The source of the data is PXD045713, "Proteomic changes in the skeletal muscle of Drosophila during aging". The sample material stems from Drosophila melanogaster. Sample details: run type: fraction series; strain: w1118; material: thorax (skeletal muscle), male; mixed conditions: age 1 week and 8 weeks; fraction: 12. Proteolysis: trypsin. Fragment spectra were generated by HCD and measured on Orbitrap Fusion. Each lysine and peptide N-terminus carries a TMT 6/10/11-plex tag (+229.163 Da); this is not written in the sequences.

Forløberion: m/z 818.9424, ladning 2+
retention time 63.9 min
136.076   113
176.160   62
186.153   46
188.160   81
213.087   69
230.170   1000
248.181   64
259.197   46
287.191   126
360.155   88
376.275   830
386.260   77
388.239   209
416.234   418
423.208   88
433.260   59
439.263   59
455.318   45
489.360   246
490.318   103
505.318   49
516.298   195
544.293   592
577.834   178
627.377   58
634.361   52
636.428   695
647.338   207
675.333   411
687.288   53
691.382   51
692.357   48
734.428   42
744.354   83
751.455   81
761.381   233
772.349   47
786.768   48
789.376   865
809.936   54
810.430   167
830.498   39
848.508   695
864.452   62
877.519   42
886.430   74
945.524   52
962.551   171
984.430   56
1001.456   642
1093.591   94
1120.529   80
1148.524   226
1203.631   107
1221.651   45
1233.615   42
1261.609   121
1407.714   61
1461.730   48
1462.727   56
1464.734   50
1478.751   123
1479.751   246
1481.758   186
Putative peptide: GEQMNPDFIK (confident)
Mods: only the fixed ones
Molecular formula: C67[13C]8H119N15[15N]2O21S
Theoretical neutral mass: 1635.8696 Da
Mass error: +0.4 ppm
Explained intensity: 80%
Bonds covered: 9 of 9
Protein: Inactive glutathione S-transferase D3 (GstD3, Q9VG97)
Peak identities:
- 213.09: internal-PD
- 230.17: tag ion
- 259.20: a1
- 287.19: b1
- 360.16: internal-PDF
- 376.28: y1
- 388.24: a2
- 416.23: b2
- 489.36: y2
- 516.30: a3
- 544.29: b3
- 636.43: y3
- 647.34: a4
- 675.33: b4
- 734.43: y4-17
- 751.46: y4
- 761.38: a5
- 772.35: b5-17
- 789.38: b5
- 809.94: precursor-18^2
- 810.43: precursor-17^2
- 830.50: y5-18
- 848.51: y5
- 886.43: b6
- 945.52: y6-17
- 962.55: y6
- 984.43: b7-17
- 1001.46: b7
- 1093.59: y7
- 1120.53: a8
- 1148.52: b8
- 1203.63: y8-18
- 1221.65: y8
- 1233.62: a9
- 1261.61: b9